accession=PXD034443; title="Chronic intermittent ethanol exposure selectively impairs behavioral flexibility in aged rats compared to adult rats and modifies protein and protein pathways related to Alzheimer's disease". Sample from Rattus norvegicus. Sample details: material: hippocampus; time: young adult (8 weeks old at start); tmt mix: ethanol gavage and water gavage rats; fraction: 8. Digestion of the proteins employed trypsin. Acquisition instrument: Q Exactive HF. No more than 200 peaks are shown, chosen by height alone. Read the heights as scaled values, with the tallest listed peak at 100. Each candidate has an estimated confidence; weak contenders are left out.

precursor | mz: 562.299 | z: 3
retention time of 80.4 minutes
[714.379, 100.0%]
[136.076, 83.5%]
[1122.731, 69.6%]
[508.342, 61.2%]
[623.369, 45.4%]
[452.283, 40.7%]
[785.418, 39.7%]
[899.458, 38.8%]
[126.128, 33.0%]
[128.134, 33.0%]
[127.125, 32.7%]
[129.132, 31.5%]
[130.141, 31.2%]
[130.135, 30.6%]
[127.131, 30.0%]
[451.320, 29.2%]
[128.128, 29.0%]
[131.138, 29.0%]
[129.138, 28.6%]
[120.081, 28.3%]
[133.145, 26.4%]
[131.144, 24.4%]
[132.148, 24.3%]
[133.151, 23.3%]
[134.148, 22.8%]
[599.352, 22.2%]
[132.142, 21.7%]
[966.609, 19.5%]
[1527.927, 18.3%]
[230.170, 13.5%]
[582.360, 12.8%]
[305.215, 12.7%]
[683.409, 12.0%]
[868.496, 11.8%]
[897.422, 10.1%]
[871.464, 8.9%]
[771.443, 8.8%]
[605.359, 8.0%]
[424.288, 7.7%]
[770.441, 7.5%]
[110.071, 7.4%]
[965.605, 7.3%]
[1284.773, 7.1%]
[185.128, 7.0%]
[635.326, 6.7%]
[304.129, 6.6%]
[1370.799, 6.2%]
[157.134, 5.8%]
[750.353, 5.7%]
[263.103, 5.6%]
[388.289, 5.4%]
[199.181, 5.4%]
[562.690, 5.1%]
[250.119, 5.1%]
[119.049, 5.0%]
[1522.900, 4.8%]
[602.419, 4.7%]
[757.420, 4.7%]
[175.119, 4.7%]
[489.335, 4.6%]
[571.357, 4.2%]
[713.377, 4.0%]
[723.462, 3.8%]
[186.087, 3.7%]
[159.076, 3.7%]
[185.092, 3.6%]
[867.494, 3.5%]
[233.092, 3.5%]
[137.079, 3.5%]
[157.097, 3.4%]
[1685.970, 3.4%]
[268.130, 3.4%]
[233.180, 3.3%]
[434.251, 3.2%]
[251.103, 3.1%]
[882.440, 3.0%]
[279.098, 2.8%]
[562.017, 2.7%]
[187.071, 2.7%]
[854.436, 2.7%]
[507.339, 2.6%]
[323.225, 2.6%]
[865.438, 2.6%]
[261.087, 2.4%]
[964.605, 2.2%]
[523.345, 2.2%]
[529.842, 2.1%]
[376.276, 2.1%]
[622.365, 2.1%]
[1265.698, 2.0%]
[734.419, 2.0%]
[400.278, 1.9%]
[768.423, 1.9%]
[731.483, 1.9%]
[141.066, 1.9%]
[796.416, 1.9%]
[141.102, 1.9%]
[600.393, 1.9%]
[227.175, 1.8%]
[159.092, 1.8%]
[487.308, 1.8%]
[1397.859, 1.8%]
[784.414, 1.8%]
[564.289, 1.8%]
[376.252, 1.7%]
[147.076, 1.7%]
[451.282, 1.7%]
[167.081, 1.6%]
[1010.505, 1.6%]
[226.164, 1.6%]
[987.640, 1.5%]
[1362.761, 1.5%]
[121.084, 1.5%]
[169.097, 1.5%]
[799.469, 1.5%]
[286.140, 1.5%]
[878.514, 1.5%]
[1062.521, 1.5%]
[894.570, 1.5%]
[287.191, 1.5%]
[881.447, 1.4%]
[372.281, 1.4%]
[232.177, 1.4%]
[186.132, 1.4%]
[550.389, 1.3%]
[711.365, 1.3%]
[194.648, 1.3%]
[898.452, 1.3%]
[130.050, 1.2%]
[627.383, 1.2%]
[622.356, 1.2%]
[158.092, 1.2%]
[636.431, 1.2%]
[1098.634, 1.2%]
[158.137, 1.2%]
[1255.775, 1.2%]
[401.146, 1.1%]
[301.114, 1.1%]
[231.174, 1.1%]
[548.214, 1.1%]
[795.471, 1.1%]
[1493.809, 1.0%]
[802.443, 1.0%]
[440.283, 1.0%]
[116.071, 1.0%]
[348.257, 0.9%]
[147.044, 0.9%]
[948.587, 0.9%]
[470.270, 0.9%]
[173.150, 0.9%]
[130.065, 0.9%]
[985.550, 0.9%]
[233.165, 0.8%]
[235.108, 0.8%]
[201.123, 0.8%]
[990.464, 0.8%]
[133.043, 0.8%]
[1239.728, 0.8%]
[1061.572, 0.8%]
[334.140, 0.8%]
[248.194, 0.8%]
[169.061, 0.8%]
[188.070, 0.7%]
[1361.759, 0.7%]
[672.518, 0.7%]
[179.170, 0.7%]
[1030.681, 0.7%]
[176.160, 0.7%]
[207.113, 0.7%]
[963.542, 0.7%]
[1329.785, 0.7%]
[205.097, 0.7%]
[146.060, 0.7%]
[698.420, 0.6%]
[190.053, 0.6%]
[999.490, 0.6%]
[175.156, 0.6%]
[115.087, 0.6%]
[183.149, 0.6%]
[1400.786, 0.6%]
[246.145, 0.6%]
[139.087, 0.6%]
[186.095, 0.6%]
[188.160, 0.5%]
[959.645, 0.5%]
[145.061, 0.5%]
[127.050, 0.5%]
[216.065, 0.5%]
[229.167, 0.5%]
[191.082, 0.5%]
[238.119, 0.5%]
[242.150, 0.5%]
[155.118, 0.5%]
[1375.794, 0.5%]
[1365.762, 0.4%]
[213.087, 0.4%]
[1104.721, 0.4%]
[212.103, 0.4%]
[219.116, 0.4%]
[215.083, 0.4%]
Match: [+304.2071]-FFDANYDGK[+304.2071], 0.99
Calculated monoisotopic mass: 1683.8754 Da
Matched intensity: 69%
Bond coverage: 8 of 8
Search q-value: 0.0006
Residues the ladder does not order: none
Matched peaks:
y1	451.320
y1^2+	226.164
y2	508.342
y3	623.369
b1	452.283
b2	599.352
b3	714.379
b4	785.418
b5	899.458
b6	1062.521
y3-18	605.359
y4-18	768.423
b5-18	881.447
b5-17	882.440
a1	424.288
a2	571.357
a4	757.420
a5	871.464
int(AN-28)	158.092
int(DA-28)	159.076
int(AN)	186.087
int(DA)	187.071
int(FD-28)	235.108
int(YD-28)	251.103
int(FD)	263.103
int(YD)	279.098
int(DAN)	301.114
int(FDA)	334.140
Imm-F	120.081
Imm-Y	136.076
whole tag	305.215
tag reporter	126.128
tag reporter	127.125
tag reporter	127.131
tag reporter	128.128
tag reporter	128.134
tag reporter	129.132
tag reporter	129.138
tag reporter	130.135
tag reporter	130.141
tag reporter	131.138
tag reporter	131.144
tag reporter	132.142
tag reporter	132.148
tag reporter	133.145
tag reporter	133.151
tag reporter	134.148
Imm-F iso1	121.084
Imm-Y iso1	137.079